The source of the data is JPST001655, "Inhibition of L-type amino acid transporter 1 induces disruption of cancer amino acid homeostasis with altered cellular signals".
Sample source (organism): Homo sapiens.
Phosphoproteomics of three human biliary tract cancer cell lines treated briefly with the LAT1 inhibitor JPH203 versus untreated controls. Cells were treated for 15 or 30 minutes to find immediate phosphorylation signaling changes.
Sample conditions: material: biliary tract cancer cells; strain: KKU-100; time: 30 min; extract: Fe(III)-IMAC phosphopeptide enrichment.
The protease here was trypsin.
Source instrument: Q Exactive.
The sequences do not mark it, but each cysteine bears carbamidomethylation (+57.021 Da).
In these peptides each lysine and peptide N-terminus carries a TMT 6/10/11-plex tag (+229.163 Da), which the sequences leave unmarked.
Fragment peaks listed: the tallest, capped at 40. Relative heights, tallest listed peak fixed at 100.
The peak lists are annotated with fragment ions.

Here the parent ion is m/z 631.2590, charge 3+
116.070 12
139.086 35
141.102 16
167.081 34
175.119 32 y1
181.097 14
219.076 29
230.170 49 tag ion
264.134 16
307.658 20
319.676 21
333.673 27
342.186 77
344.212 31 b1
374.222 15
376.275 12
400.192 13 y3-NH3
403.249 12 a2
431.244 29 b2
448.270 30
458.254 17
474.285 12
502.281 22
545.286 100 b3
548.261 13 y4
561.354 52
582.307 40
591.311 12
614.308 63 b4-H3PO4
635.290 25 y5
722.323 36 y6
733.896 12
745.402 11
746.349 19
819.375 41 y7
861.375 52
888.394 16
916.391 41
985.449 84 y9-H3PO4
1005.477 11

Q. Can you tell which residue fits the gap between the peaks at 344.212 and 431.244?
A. A gap of 87.032 fits serine (S), residue mass 87.032.

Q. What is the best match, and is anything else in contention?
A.
1. NSNS(+79.97)PPS(+79.97)PSSMNQR	secure, 99%

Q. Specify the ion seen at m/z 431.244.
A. That's b2 at m/z 431.244, in other words the first 2 residues (NS), charge 1+.

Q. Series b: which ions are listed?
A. b1, b2 and b3.

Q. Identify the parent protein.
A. Interferon regulatory factor 2-binding protein 2 (IRF2BP2, Q7Z5L9), residues 454 to 467.

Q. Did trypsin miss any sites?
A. None present.